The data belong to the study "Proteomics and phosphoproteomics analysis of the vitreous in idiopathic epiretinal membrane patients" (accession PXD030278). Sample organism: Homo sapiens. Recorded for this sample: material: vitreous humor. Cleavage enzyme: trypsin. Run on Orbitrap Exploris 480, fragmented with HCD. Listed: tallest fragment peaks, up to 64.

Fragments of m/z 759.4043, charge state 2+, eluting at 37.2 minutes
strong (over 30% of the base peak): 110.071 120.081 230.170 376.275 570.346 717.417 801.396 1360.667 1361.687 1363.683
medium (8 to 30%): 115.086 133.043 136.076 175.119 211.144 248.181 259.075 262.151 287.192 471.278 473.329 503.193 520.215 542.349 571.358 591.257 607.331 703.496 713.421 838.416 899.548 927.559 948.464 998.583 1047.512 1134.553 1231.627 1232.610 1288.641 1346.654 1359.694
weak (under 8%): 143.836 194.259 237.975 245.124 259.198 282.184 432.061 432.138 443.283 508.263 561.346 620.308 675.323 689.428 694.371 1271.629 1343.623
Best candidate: no peptide assigned
Measured neutral mass: 1516.794 Da